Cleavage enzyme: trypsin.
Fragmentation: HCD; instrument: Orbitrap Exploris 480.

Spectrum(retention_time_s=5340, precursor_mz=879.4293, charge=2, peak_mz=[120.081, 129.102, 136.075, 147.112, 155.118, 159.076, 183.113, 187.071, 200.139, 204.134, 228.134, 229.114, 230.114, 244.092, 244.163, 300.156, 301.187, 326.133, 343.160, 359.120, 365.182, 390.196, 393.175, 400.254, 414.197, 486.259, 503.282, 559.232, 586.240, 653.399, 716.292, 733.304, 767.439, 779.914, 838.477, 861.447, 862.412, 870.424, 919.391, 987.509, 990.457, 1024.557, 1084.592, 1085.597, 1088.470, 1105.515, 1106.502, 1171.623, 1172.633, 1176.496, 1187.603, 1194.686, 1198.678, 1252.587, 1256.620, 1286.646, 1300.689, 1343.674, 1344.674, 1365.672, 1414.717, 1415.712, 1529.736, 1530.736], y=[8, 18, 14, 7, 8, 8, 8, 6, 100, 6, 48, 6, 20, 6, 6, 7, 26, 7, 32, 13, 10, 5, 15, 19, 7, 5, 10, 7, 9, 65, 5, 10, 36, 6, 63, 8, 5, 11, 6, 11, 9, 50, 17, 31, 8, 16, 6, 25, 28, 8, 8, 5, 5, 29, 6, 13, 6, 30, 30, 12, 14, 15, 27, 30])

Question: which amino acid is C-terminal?
K, lysine.

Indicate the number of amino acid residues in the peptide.
Its length is 15 residues.

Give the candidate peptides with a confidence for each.
TGAYIFDEQMVLNEK (probable)

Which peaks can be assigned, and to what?
120.081 imm F; 129.102 y1-H2O; 136.075 imm Y; 147.112 y1; 159.076 b2; 230.114 b3; 365.182 a4; 390.196 y3; 393.175 b4; 486.259 y4-NH3; 503.282 y4; 861.447 y7; 870.424 precursor-H2O++; 1105.515 y9; 1252.587 y10; 1365.672 y11
Likely interfering peptide: NIDAGDFWANPGVVGPK [z=2] - 228.134 b2; 244.163 y2; 301.187 y3; 343.160 b3; 400.254 y4; 414.197 b4; 653.399 y7; 767.439 y8; 838.477 y9; 919.391 b8; 1024.557 y10; 1171.623 y11; 1286.646 y12; 1343.674 y13; 1529.736 y15